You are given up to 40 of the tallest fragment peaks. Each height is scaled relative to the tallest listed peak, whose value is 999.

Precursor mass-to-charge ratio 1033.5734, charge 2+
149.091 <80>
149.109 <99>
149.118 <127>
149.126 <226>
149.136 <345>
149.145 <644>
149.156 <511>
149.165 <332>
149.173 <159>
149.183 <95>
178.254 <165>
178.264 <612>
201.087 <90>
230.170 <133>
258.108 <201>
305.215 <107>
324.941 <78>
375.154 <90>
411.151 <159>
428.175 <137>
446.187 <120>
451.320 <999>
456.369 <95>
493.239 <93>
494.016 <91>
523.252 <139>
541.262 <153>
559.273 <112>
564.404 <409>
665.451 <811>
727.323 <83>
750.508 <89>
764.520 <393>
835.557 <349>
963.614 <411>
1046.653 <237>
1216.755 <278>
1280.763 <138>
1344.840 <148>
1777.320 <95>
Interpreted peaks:
451.320,y1
665.451,y3
963.614,y7
564.404,y2
764.520,y4
835.557,y5
1216.755,y10-64
1046.653,y8-64
258.108,internal GEA
541.262,b6-18
1280.763,y10
428.175,b5-18
446.187,b5
559.273,b6
305.215,whole tag
375.154,b4
201.087,internal EA
Sequences that fit:
* STGEALVQGLM[+15.9949]GAAVTLK[+304.2071] (prob. 90%)
PTMs: oxidation on M11 and a TMTpro tag on K18 | Chemical formula: C83[13C]7H157N21[15N]2O29S | Explained intensity: 52% | Bonds covered: 10 of 17 | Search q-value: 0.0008 | Protein's organism: Mus musculus | Measured neutral mass: 2065.132 Da | Order not shown by the fragments: S1-E4, V7-Q8, G9-M11, G12-A13

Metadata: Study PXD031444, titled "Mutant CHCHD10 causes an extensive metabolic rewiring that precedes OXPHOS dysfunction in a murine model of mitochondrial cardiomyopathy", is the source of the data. Source organism: Mus musculus. Conditions of this sample: material: heart. Digest: trypsin. These are HCD spectra acquired on Orbitrap Fusion Lumos.